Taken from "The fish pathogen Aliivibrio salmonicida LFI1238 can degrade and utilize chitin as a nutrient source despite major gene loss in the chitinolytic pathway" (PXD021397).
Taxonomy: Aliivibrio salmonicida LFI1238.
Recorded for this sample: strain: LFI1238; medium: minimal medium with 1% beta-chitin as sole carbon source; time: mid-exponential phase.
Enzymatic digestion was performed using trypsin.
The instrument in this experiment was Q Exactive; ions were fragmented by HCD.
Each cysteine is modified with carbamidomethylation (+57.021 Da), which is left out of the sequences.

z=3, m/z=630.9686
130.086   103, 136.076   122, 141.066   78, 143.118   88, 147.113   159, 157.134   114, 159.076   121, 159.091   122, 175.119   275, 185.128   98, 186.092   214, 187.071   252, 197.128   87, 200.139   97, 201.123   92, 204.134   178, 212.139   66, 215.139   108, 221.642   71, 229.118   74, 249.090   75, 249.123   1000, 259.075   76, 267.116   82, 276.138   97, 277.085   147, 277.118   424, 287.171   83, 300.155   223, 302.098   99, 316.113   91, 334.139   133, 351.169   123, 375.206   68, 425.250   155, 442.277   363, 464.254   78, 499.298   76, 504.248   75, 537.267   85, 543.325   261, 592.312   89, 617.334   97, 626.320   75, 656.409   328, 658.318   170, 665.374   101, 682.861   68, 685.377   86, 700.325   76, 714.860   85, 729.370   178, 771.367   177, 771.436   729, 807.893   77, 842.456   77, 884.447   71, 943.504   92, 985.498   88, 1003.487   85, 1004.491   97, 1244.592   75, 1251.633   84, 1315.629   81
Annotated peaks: [(147.113, "y1 +K"), (204.134, "y2 +G"), (351.169, "y3 +M(+15.99)"), (464.254, "y4 +L"), (592.312, "y5 +Q"), (729.370, "y6 +H"), (842.456, "y7 +L"), (943.504, "y8 +T"), (1244.592, "y11 +DDA"), (1315.629, "y12 +A"), (658.318, "y12++"), (714.860, "y13++ +I"), (807.893, "y15++ +GE"), (277.118, "b2 +FE"), (334.139, "b3 +G"), (130.086, "y1-NH3"), (287.171, "y3-CH4SO"), (665.374, "y6-CH4SO"), (1251.633, "y12-CH4SO"), (626.320, "y12-CH4SO++"), (682.861, "y13-CH4SO++"), (249.123, "a2"), (300.155, "int(GEI)"), (302.098, "int(ADD)"), (316.113, "int(EGE)")]
Peptide call: FEGEIADDATLHQLM(+15.99)GK (confidence 99%)
Modifications: oxidation on M15
Elemental formula: C81H127N21O29S
Matched intensity: 42%
Cleavages seen: 13 of 16
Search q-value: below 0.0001
Precursor neutral mass: 1889.884 Da
Probably co-isolated: M(+15.99)KVEITGNNIDITPGIR [z=3] - y1 175.119, b2 276.138, b3 375.206, y4 442.277, b4 504.248, y5 543.325, b5 617.334, y6 656.409, y7 771.436, b9 1003.487